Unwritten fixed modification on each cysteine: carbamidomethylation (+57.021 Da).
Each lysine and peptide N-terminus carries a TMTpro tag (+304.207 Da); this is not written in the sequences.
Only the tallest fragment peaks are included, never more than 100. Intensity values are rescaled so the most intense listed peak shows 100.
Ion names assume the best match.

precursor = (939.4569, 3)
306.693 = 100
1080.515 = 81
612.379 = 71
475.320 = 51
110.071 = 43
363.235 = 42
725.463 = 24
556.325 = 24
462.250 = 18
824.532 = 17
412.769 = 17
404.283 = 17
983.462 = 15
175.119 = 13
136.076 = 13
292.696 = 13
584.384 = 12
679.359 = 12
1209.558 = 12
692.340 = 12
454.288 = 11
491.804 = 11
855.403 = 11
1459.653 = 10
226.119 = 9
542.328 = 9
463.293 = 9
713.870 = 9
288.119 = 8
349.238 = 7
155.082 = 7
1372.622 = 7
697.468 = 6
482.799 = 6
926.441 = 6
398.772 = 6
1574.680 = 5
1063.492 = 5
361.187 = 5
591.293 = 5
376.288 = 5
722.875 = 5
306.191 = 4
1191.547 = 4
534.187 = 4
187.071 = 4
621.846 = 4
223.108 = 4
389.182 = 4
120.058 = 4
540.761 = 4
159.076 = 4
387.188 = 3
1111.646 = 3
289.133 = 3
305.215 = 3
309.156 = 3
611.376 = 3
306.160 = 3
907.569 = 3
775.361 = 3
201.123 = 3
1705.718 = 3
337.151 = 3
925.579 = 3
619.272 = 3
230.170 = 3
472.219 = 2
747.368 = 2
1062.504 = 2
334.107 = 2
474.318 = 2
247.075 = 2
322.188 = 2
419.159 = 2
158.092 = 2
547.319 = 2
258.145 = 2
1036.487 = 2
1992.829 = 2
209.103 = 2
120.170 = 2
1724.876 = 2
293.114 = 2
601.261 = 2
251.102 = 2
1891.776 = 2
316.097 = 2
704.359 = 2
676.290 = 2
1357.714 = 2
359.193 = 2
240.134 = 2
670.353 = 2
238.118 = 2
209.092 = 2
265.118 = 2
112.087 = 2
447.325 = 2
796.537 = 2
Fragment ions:
306.693 b3++
1080.515 y10
612.379 b3
475.320 b2
110.071 imm. H
363.235 b4++
725.463 b4
556.325 b8++
462.250 y4
824.532 b5
412.769 b5++
404.283 b1
983.462 y9
175.119 y1
136.076 imm. Y
584.384 a3
679.359 b10++
1209.558 y11
692.340 y6
454.288 b6-H2O++
491.804 b7++
855.403 y7
1459.653 y13
226.119 internal-PGA
463.293 b6++
713.870 b11-H2O++
288.119 internal-TGE
155.082 internal-PG
1372.622 y12
697.468 a4
482.799 b7-H2O++
926.441 y8
1574.680 y14
1063.492 y10-NH3
591.293 y5
376.288 a1
722.875 b11++
1191.547 y11-H2O
187.071 internal-GE
621.846 b9++
223.108 internal-SY-CO
389.182 internal-PGAY
540.761 y10++
159.076 internal-TG
387.188 internal-VTGE
1111.646 b8
289.133 y2-NH3
305.215 whole tag
306.160 y2
907.569 b6-H2O
201.123 internal-VT
1705.718 y15
925.579 b6
619.272 internal-PGAYTE
1062.504 y10-H2O
334.107 internal-MDS
247.075 internal-MD
322.188 internal-AHI
419.159 internal-TGEM
158.092 y1-NH3
547.319 b8-H2O++
258.145 internal-VTG
1992.829 y18
209.103 internal-AH
293.114 internal-YE
251.102 internal-SY
1891.776 y17
316.097 internal-MDS-H2O
1357.714 b10
240.134 internal-VTG-H2O
670.353 b10-H2O++
265.118 internal-YT
112.087 imm. R-NH3
447.325 a2
796.537 a5
Rank 1: VAHIVTGEMDSYEPGAYTEGVMR
Reliability: high, 99%
Modifications: only the fixed ones
Formula: C116[13C]7H191N29[15N]2O40S2
Mass error: +0.3 ppm
Share of listed intensity explained: 90%
Bond coverage: 21 of 22
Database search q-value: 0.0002
From protein: Catenin alpha-3 (CTNNA3, Q9UI47)
Measured neutral mass: 2815.349 Da
Residues the ladder does not order: G20-V21

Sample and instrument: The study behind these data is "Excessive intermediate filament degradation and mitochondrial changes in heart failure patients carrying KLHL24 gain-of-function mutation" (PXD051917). The sample analysed here came from Homo sapiens. Proteolytic enzyme: trypsin. The instrument was Orbitrap Exploris 480, and the fragmentation method was HCD.